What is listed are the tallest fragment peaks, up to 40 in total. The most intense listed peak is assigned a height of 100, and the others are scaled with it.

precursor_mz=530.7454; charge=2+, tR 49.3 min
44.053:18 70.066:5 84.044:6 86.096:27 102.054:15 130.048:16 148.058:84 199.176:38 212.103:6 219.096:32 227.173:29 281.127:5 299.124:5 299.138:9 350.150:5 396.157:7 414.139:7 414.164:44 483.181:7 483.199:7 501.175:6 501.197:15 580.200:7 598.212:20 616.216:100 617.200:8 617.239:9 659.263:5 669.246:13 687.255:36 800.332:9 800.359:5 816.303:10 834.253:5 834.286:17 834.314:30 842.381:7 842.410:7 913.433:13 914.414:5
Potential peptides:
1. ILPGGSDSDAE, very likely
Modifications: none; Molecular formula: C43H69N11O20; Matched intensity: 54%; Bonds covered: 3 of 10; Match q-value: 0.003; From protein: Microcompartments protein (Lreu_1741, A5VMA6); Position in protein: 86-96; Organism: Limosilactobacillus reuteri; Precursor neutral mass: 1059.476 Da; Residues whose order the peaks leave open: P3-D9
Peak annotations:
44.053 18 ?
70.066 5 immonium P
84.044 6 immonium E-H2O
86.096 27 immonium L/I
102.054 15 immonium E
130.048 16 y(1)-H2O
148.058 84 y(1)
199.176 38 a(2)
212.103 6 internal PGG
219.096 32 y(2)
227.173 29 b(2)
281.127 5 ?
299.124 5 ?
299.138 9 ?
350.150 5 ?
396.157 7 ?
414.139 7 ?
414.164 44 internal PGGSD
483.181 7 ?
483.199 7 ?
501.175 6 ?
501.197 15 internal PGGSDS
580.200 7 ?
598.212 20 ?
616.216 100 ?
617.200 8 ?
617.239 9 ?
659.263 5 ?
669.246 13 ?
687.255 36 ?
800.332 9 ?
800.359 5 ?
816.303 10 y(9)-H2O
834.253 5 ?
834.286 17 ?
834.314 30 y(9)
842.381 7 b(9)
842.410 7 ?
913.433 13 b(10)
914.414 5 ?

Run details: The study characterizes membrane vesicles shed by Lactobacillus species and compares the protein content of purified vesicles with that of the producing cell pellets. Vesicles and pellets were harvested at 60 h from anaerobic MRS cultures in biological triplicate and analysed by shotgun proteomics. Sample details: organism: Lactobacillus reuteri; strain: ATCC 23272; material: cell pellet; time: 60 h growth; medium: MRS broth, anaerobic. Digestion of the proteins employed trypsin. The instrument used was TripleTOF 5600.